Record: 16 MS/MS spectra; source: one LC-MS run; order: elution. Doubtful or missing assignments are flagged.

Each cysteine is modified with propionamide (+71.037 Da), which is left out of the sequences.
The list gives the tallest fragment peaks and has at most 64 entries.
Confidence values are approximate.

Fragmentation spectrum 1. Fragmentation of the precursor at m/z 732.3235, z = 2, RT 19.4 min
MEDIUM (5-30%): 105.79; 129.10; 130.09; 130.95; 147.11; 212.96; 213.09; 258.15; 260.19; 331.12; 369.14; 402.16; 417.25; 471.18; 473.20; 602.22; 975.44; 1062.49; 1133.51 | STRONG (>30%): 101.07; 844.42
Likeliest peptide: SDQASMPDNTAAQK
Match confidence: 0.90
PTMs: none | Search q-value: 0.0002 | From protein: Myosin-9 (MYH9, F1MQ37)
Fragment annotation:
m/z 147.11: y_1
m/z 417.25: y_4
m/z 844.42: y_8
m/z 975.44: y_9
m/z 1062.49: y_10
m/z 1133.51: y_11
m/z 331.12: b_3
m/z 402.16: b_4
m/z 129.10: y_1-H2O
m/z 130.09: y_1-NH3
m/z 258.15: y_2-NH3
m/z 471.18: b_5-H2O
m/z 602.22: b_6-H2O
m/z 213.09: int PD
m/z 101.07: imm. Q

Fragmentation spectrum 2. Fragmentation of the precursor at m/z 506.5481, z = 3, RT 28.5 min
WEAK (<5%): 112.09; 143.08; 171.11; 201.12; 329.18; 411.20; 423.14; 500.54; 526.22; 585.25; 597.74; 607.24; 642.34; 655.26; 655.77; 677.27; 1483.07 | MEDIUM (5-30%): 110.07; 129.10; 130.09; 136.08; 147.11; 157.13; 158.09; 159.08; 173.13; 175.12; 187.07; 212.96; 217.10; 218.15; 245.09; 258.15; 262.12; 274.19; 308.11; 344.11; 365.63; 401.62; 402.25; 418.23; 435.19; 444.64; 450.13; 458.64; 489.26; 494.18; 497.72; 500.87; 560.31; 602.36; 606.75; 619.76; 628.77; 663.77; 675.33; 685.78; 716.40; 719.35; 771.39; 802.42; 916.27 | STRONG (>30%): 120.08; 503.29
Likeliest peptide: FNSANDDNVTQVR with a calcium ion in place of two protons (+37.947 Da); the site is not settled
Match confidence: 0.90
From protein: Catalase (CAT, P00432)
Fragment annotation:
m/z 175.12: y_1
m/z 274.19: y_2
m/z 402.25: y_3
m/z 503.29: y_4
m/z 602.36: y_5
m/z 716.40: y_6
m/z 435.19: y_7^2
m/z 585.25: y_10^2
m/z 628.77: y_11^2
m/z 685.78: y_12^2
m/z 262.12: b_2
m/z 916.27: b_8
m/z 158.09: y_1-NH3
m/z 619.76: y_11-H2O^2
m/z 677.27: y_12-NH3^2
m/z 245.09: b_2-NH3
m/z 500.54: precursor-H2O^3
m/z 500.87: precursor-NH3^3
m/z 159.08: int SA
m/z 173.13: int VT-CO
m/z 201.12: int VT
m/z 329.18: int VTQ
m/z 112.09: imm. R-NH3
m/z 120.08: imm. F

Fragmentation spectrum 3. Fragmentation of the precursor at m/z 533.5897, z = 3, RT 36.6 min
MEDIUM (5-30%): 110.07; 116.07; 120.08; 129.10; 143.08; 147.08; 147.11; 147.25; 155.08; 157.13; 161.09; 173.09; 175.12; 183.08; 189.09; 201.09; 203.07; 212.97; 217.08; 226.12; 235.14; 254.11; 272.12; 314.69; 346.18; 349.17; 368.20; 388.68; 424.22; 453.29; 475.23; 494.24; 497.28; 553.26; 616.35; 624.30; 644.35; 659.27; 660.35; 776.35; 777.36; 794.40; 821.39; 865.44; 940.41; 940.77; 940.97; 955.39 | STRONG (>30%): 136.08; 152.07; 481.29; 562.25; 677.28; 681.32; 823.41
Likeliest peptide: not identified

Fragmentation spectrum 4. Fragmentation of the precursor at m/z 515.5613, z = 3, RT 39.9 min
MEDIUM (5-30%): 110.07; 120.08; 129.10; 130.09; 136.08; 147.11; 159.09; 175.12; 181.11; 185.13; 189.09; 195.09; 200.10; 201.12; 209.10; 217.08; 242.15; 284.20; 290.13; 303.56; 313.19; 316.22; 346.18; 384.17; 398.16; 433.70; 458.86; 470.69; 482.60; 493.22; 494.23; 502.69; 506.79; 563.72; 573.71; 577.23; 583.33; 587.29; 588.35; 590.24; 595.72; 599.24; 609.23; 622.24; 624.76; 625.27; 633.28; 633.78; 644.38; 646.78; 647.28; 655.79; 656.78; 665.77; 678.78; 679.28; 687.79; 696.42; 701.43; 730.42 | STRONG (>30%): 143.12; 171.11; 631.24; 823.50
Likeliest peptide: GILAADESVGTM[Oxidation]GNR and a calcium ion in place of two protons (+37.947 Da), position not fixed by the fragments
Match confidence: 0.90
From protein: Fructose-bisphosphate aldolase B (ALDOB, Q3T0S5)
Fragment annotation:
m/z 175.12: y_1
m/z 346.18: y_3
m/z 493.22: y_4
m/z 502.69: y_9^2
m/z 595.72: y_11^2
m/z 631.24: y_12^2
m/z 687.79: y_13^2
m/z 458.86: y_13^3
m/z 171.11: b_2
m/z 284.20: b_3
m/z 587.29: y_6-CH4SO
m/z 633.28: y_6-H2O
m/z 470.69: y_9-CH4SO^2
m/z 563.72: y_11-CH4SO^2
m/z 599.24: y_12-CH4SO^2
m/z 622.24: y_12-H2O^2
m/z 655.79: y_13-CH4SO^2
m/z 678.78: y_13-H2O^2
m/z 143.12: a_2
m/z 494.23: precursor-CH4SO^3
m/z 679.28: y_13-H2O^2 13C

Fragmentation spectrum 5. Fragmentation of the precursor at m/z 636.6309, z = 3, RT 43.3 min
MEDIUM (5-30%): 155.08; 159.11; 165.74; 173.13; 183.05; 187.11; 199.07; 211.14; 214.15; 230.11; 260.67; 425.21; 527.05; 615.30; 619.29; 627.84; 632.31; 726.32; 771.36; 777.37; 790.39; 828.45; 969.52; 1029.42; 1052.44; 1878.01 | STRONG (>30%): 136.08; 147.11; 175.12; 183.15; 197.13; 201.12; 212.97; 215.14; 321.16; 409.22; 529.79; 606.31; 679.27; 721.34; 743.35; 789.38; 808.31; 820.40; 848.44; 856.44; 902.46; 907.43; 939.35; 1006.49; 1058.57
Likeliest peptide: KLEEDQIIMEDQN[Deamidated]CK
Match confidence: 0.85
Alternatives: KLEEDQIIMEDQ[Deamidated]NCK - 0.15
Same sequence; the site is what is uncertain.
PTMs: deamidation on N13 | From protein: Myosin-9 (MYH9, F1MQ37)
Fragment annotation, taking the likeliest candidate:
m/z 147.11: y_1
m/z 321.16: y_2
m/z 679.27: y_5
m/z 808.31: y_6
m/z 939.35: y_7
m/z 1052.44: y_8
m/z 615.30: b_5
m/z 743.35: b_6
m/z 856.44: b_7
m/z 969.52: b_8
m/z 726.32: b_6-NH3
m/z 606.31: b_10-H2O^2
m/z 828.45: a_7

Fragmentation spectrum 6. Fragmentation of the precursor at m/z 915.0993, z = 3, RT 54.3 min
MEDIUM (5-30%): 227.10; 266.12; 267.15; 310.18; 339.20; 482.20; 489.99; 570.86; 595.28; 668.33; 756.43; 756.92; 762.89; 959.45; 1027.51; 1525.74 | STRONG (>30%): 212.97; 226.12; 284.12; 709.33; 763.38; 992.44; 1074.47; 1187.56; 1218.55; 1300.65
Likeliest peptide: HQSEINPGEPEPQILDYQTQQ[Deamidated]YK
Match confidence: 0.60
Alternatives: HQSEINPGEPEPQILDYQTQ[Deamidated]QYK - 0.35
Same sequence; the site is what is uncertain.
From protein: Peroxisomal acyl-coenzyme A oxidase 1 (ACOX1, Q3SZP5)
Fragment annotation, taking the likeliest candidate:
m/z 310.18: y_2
m/z 668.33: y_5
m/z 959.45: y_7
m/z 1074.47: y_8
m/z 1187.56: y_9
m/z 1300.65: y_10
m/z 1525.74: y_12
m/z 763.38: y_12^2
m/z 266.12: b_2
m/z 482.20: b_4
m/z 595.28: b_5
m/z 709.33: b_6
m/z 992.44: b_9
m/z 1218.55: b_11
m/z 226.12: int PQ
m/z 227.10: int EP
m/z 284.12: int PGE
m/z 339.20: int PQI

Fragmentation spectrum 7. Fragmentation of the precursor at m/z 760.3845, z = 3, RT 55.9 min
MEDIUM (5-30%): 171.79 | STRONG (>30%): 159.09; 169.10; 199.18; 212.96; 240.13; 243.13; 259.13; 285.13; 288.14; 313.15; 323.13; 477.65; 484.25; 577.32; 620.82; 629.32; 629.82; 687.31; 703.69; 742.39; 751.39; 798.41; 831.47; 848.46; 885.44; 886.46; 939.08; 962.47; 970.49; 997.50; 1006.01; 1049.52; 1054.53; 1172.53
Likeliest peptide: unidentified

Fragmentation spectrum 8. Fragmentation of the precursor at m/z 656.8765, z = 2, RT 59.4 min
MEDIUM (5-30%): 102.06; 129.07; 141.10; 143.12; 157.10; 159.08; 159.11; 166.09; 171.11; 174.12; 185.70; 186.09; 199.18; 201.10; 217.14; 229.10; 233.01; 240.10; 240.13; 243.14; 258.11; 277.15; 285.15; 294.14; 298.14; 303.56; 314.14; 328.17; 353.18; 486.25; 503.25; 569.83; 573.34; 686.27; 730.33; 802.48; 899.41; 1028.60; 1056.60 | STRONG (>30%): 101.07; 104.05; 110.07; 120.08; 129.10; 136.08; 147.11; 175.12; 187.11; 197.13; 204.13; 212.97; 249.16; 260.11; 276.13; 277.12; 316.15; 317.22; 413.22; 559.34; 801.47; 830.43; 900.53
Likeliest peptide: VGQQVE[Methyl]VELLGK
Match confidence: 0.85
PTMs: methylation on E6 | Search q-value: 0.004 | From protein: Dimethylglycine dehydrogenase (DMGDH, F1MDJ6)
Fragment annotation:
m/z 147.11: y_1
m/z 204.13: y_2
m/z 317.22: y_3
m/z 559.34: y_5
m/z 801.47: y_7
m/z 900.53: y_8
m/z 1028.60: y_9
m/z 157.10: b_2
m/z 285.15: b_3
m/z 413.22: b_4
m/z 187.11: y_2-NH3
m/z 569.83: y_10-H2O^2
m/z 129.10: a_2
m/z 314.14: int GQQ
m/z 101.07: imm. Q
m/z 102.06: imm. E

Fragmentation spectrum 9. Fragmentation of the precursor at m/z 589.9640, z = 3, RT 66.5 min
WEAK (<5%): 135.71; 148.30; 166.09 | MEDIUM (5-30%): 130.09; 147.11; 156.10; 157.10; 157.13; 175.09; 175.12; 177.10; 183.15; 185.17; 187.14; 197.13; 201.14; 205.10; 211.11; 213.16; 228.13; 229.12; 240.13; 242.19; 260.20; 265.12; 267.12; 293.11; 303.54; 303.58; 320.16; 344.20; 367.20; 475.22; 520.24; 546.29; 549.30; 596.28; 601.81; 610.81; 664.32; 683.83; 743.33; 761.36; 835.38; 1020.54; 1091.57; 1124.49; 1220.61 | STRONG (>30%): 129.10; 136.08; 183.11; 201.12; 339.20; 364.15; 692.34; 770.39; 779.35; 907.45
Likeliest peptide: EVGVYEALKDDSW[Oxidation]LK
Match confidence: 0.75
Fragment annotation:
m/z 147.11: y_1
m/z 260.20: y_2
m/z 549.30: y_4
m/z 664.32: y_5
m/z 779.35: y_6
m/z 907.45: y_7
m/z 1020.54: y_8
m/z 1091.57: y_9
m/z 546.29: y_9^2
m/z 1220.61: y_10
m/z 610.81: y_10^2
m/z 692.34: y_11^2
m/z 770.39: y_13^2
m/z 229.12: b_2
m/z 129.10: y_1-H2O
m/z 130.09: y_1-NH3
m/z 242.19: y_2-H2O
m/z 761.36: y_6-H2O
m/z 601.81: y_10-H2O^2
m/z 683.83: y_11-NH3^2
m/z 211.11: b_2-H2O
m/z 367.20: b_4-H2O
m/z 201.12: a_2
m/z 157.10: int VG
m/z 265.12: int YE-CO
m/z 293.11: int YE
m/z 320.16: int GVY
m/z 364.15: int YEA
m/z 136.08: imm. Y

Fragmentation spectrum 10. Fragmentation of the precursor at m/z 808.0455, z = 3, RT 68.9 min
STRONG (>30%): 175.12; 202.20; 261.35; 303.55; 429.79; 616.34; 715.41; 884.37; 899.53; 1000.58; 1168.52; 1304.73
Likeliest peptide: EGESSGSQEDQLCTALVNQLNK as its M+1 isotope
Match confidence: 0.60
Fragment annotation:
m/z 616.34: y_5
m/z 715.41: y_6
m/z 899.53: y_8
m/z 1000.58: y_9

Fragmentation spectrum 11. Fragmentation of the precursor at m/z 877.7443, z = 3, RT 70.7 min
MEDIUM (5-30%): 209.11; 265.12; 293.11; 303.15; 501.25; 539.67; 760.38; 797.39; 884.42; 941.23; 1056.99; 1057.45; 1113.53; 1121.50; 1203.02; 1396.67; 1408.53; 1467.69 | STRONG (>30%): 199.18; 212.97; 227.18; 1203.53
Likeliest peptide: IIYEDDQCLAFHDISPQAPTHF
Match confidence: 0.90
PTMs: only the fixed ones | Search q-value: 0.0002
Fragment annotation:
m/z 303.15: y_2
m/z 501.25: y_4
m/z 797.39: y_7
m/z 884.42: y_8
m/z 1396.67: y_12
m/z 1467.69: y_13
m/z 1056.99: y_18^2
m/z 1121.50: y_19^2
m/z 1203.02: y_20^2
m/z 227.18: b_2
m/z 199.18: a_2
m/z 265.12: int YE-CO
m/z 293.11: int YE
m/z 1203.53: y_20^2 13C

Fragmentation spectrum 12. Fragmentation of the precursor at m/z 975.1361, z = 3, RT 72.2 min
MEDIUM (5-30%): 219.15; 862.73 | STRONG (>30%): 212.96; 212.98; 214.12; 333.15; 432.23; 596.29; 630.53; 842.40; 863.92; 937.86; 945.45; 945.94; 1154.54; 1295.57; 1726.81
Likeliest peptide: GQFVLAGM[Oxidation]NVYPSEFENIKEEYSVR as its M+1 isotope
Match confidence: 0.35
Alternatives: GQFVLAGM[Oxidation]N[Deamidated]VYPSEFENIKEEYSVR - 0.25
A deamidated peptide is hard to tell from a heavier isotope of the unmodified one.
Fragment annotation, taking the likeliest candidate:
m/z 1726.81: y_14
m/z 863.92: y_14^2
m/z 945.45: y_15^2
m/z 333.15: b_3
m/z 432.23: b_4

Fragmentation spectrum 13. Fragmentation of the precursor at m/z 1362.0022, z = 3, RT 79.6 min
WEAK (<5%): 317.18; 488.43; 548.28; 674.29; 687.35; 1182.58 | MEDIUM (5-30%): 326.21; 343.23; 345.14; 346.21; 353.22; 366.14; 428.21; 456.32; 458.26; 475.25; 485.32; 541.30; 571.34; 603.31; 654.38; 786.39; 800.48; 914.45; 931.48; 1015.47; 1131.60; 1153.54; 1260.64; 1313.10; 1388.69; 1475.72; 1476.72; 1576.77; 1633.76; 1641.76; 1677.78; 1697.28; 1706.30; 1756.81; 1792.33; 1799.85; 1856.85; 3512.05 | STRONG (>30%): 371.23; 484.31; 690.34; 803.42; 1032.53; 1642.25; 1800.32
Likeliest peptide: VLISTKPGCFIAGADLNM[Oxidation]LNSCTTSQEVTQISQEAQK
Match confidence: 0.60
Alternatives: VLISTKP[Oxidation]GCFIAGADLNMLNSCTTSQEVTQISQEAQK - 0.25
Same sequence; the site is what is uncertain.
Fragment annotation, taking the likeliest candidate:
m/z 346.21: y_3
m/z 475.25: y_4
m/z 603.31: y_5
m/z 690.34: y_6
m/z 803.42: y_7
m/z 931.48: y_8
m/z 1032.53: y_9
m/z 1131.60: y_10
m/z 1260.64: y_11
m/z 1388.69: y_12
m/z 1475.72: y_13
m/z 1576.77: y_14
m/z 786.39: y_7-NH3
m/z 914.45: y_8-NH3
m/z 317.18: int STK
m/z 345.14: int SQE
m/z 1476.72: y_13 13C

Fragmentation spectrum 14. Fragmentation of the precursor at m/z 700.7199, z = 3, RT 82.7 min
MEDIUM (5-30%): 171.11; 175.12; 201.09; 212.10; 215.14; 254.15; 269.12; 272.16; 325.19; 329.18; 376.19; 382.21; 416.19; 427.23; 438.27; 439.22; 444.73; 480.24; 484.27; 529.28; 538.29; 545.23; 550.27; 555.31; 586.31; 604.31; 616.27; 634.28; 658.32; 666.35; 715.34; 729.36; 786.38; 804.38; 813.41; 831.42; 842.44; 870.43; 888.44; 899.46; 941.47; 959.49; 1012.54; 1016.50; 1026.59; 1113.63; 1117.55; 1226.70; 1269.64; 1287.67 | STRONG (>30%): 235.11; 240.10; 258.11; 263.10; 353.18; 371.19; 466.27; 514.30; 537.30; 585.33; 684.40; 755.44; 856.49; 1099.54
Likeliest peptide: SLGALVRQRTQPM[Oxidation]TPEAVK as its M+2 isotope
Match confidence: 0.30
Fragment annotation:
m/z 272.16: y_5^2
m/z 888.44: y_8
m/z 444.73: y_8^2
m/z 1016.50: y_9
m/z 1117.55: y_10
m/z 329.18: b_4
m/z 870.43: y_8-H2O
m/z 1099.54: y_10-H2O
m/z 550.27: y_10-H2O^2

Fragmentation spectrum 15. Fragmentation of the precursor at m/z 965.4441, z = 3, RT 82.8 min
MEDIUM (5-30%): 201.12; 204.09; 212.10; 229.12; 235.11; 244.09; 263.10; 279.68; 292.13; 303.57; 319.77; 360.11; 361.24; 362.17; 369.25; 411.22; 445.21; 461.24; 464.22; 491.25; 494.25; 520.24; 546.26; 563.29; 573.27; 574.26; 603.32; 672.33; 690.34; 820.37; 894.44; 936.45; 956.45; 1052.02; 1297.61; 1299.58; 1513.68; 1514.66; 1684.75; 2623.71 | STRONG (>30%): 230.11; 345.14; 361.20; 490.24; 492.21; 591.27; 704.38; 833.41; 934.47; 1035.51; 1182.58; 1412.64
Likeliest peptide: TQDFVVGFSDLGNTDDFTTETLEWR as its M+1 isotope
Match confidence: 0.99
PTMs: none | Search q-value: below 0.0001 | From protein: Thioredoxin domain-containing protein 9 (TXNDC9, O18883)
Fragment annotation:
m/z 361.20: y_2
m/z 490.24: y_3
m/z 603.32: y_4
m/z 704.38: y_5
m/z 833.41: y_6
m/z 934.47: y_7
m/z 1035.51: y_8
m/z 1182.58: y_9
m/z 1297.61: y_10
m/z 1412.64: y_11
m/z 1513.68: y_12
m/z 1684.75: y_14
m/z 230.11: b_2
m/z 345.14: b_3
m/z 492.21: b_4
m/z 591.27: b_5
m/z 690.34: b_6
m/z 894.44: b_8
m/z 212.10: b_2-H2O
m/z 573.27: b_5-H2O
m/z 574.26: b_5-NH3
m/z 672.33: b_6-H2O
m/z 201.12: int DL-CO
m/z 229.12: int DL
m/z 235.11: int FS
m/z 244.09: int QD
m/z 263.10: int DF
m/z 362.17: int DFV
m/z 461.24: int DFVV

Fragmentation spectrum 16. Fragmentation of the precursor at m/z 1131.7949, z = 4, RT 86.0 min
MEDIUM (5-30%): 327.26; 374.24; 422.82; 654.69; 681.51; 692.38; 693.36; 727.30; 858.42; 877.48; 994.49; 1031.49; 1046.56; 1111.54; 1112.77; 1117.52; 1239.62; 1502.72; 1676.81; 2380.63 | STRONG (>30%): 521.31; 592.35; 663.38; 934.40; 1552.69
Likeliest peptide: LQIQCVVEDDKVGTDMLEEQITAFDEYVQSM[Oxidation]DVAAFNKI as its M+2 isotope
Match confidence: 0.55
Fragment annotation:
m/z 374.24: y_3
m/z 521.31: y_4
m/z 592.35: y_5
m/z 663.38: y_6
m/z 877.48: y_8
m/z 1111.54: y_10
m/z 1239.62: y_11

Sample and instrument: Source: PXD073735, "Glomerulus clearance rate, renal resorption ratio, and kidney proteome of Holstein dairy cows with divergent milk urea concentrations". Species: Bos taurus. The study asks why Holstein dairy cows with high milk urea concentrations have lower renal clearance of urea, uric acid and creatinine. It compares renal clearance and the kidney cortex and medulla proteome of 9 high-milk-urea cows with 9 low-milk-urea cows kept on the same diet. Experimental condition: strain: German Holstein; material: kidney cortex and medulla; medium: total mixed ration, 15% crude protein. Peptides were generated by digestion with trypsin. These spectra were measured on Q Exactive HF.